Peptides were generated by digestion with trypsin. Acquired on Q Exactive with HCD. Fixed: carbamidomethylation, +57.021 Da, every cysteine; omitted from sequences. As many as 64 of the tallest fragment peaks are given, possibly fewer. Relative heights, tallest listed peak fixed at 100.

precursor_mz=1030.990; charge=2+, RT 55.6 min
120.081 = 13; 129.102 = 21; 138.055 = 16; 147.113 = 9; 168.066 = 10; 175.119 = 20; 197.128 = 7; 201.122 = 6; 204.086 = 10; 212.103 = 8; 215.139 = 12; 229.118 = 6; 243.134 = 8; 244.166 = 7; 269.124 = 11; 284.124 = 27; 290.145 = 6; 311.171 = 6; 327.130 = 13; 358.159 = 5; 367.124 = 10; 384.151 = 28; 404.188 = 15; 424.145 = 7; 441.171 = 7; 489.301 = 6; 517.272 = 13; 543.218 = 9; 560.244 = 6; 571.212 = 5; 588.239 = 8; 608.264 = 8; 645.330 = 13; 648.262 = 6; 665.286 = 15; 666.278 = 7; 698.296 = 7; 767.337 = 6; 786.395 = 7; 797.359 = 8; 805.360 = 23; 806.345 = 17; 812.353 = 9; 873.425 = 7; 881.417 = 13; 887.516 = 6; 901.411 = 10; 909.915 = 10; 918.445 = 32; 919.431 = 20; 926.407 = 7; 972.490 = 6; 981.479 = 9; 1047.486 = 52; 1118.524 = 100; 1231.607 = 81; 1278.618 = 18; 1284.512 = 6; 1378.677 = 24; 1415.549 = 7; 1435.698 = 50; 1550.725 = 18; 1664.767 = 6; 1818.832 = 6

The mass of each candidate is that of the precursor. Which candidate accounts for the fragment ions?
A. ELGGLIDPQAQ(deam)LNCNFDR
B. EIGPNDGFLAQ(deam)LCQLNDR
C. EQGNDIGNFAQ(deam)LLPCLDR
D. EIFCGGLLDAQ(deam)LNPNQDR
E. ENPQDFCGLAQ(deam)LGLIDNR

B, EIGPNDGFLAQ(deam)LCQLNDR. Matching the b and y ions to the spectrum gives 6 for A, 17 for B, 2 for C, 5 for D and 3 for E.

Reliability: very strong
Assigned peaks: y1 (175.119); y2 (290.145); y3 (404.188); y4 (517.272); y5 (645.330); y6 (805.360); y7 (918.445); y8 (1047.486); y9 (1118.524); y10 (1231.607); y11 (1378.677); y12 (1435.698); y13 (1550.725); y14 (1664.767); y15^2 (881.417); y16 (1818.832); b2 (243.134); y7-17 (901.411); b6-18 (608.264); b7-18 (665.286); b7-17 (666.278); b8-18 (812.353); a2 (215.139); internal PN (212.103); internal GPN (269.124); internal PND (327.130); internal GPND (384.151); imm. F (120.081)